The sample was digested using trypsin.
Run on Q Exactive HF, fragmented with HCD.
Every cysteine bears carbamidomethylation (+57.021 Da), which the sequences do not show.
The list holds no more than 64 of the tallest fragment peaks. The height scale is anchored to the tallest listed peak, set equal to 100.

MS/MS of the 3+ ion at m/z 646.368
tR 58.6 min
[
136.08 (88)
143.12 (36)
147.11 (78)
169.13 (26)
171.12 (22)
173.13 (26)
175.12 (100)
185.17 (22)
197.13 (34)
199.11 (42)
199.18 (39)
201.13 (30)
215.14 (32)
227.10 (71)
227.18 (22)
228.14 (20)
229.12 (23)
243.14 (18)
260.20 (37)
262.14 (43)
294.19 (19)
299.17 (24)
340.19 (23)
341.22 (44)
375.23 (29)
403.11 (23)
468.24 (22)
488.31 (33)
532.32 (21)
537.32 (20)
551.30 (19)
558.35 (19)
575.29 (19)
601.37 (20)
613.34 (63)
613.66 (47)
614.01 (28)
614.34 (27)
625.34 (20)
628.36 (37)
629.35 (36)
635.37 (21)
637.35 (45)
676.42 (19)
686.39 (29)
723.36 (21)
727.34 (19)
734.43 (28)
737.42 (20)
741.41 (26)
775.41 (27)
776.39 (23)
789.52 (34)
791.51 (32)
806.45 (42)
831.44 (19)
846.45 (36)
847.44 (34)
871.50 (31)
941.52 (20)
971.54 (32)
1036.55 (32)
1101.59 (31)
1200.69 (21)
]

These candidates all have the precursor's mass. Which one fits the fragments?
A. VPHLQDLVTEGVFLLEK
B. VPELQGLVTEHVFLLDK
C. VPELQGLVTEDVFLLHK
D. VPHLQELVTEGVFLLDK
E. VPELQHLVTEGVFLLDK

B; VPELQGLVTEHVFLLDK. Matching b and y ions: 2 for A, 12 for B, 7 for C, 7 for D and 8 for E.

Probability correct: 0.99
Peak identities: 147.11 is y1, 169.13 is a2, 197.13 is b2, 262.14 is y2, 299.17 is int(LQG), 340.19 is int(PEL), 375.23 is y3, 488.31 is y4, 551.30 is y9 2+, 613.34 is y16 3+, 635.37 is y5, 734.43 is y6, 737.42 is b7, 741.41 is y13-NH3 2+, 806.45 is y14 2+, 871.50 is y7, 1101.59 is y9